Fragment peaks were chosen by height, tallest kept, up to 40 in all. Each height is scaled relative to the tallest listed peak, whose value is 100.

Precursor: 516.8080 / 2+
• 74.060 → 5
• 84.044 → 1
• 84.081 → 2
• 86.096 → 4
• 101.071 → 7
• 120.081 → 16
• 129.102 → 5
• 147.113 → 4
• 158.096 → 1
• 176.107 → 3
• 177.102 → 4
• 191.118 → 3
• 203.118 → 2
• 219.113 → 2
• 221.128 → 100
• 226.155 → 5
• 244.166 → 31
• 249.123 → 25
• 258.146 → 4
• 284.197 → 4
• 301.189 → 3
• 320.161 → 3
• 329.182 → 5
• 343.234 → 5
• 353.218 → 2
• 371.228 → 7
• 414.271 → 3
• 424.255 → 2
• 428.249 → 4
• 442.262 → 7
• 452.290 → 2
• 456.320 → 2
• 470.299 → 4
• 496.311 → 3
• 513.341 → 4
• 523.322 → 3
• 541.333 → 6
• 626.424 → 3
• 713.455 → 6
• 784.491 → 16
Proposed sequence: TFASGILVPK [0.99]
Modified residues: none
Chemical formula: C49H81N11O13
Explained intensity: 80%
Bonds covered: 7 of 9
Order not shown by the fragments: T1-F2, G5-I6
What each peak is: [(147.113, "y1"), (244.166, "y2"), (343.234, "y3"), (456.320, "y4"), (626.424, "y6"), (713.455, "y7"), (784.491, "y8"), (249.123, "b2"), (320.161, "b3"), (129.102, "y1-H2O"), (226.155, "y2-H2O"), (74.060, "a1"), (221.128, "a2"), (191.118, "internal FA-CO"), (219.113, "internal FA"), (258.146, "internal SGI"), (284.197, "internal GIL"), (329.182, "internal ASGI"), (371.228, "internal SGIL"), (84.081, "imm(K-NH3)"), (86.096, "imm(L/I)"), (120.081, "imm(F)")]

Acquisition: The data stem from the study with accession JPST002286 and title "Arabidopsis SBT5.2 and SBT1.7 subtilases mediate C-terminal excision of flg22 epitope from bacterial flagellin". The sample: organism: Arabidopsis thaliana; strain: Columbia; material: native 2D gel piece of submerged culture medium; genotype: wild type; medium: B5 liquid medium with 1% sucrose; extract: in-gel Lys-C/trypsin digest. Cleaved with trypsin. The mass spectrometer used was Q Exactive, with HCD as the fragmentation method.